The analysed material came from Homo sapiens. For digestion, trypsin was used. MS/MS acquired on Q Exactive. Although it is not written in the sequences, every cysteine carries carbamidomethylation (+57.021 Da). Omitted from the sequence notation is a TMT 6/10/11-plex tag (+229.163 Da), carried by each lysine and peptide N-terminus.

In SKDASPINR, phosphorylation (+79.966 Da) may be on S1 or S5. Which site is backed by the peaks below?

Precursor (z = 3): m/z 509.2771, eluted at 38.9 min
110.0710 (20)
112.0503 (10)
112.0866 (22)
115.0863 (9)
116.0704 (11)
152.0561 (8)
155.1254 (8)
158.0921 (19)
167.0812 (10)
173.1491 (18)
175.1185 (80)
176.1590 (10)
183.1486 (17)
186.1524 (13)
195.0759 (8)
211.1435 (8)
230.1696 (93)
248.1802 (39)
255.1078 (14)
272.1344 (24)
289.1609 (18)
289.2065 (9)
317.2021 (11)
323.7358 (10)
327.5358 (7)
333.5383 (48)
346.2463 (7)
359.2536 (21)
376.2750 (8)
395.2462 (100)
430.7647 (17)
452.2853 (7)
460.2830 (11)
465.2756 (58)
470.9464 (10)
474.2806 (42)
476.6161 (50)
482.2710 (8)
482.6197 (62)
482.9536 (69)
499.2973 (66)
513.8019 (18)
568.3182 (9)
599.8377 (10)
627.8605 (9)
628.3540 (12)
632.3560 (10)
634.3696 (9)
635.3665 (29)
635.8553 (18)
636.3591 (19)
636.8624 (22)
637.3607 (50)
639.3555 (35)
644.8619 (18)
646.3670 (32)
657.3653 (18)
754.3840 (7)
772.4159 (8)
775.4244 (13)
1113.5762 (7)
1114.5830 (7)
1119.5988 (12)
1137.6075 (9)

Putting the modification on S5 matches b1 at 317.2021, b3++ at 395.2462 and b4++ at 430.7647; putting it on S1 does not. S5 carries the modification: SKDAS[Phospho]PINR.

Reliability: almost certain, 99%
Fragment assignments: imm(R-NH3) (112.0866), y1-NH3 (158.0921), y1 (175.1185), cleaved tag (230.1696), y2-NH3 (272.1344), y2 (289.1609), a1 (289.2065), b1 (317.2021), b3++ (395.2462), b4++ (430.7647), b5-H3PO4++ (465.2756), precursor-H3PO4+++ (476.6161), y4-NH3 (482.2710), y4 (499.2973), b6-H3PO4++ (513.8019), y5-H3PO4 (568.3182), y6-H3PO4 (639.3555), y7-H3PO4 (754.3840)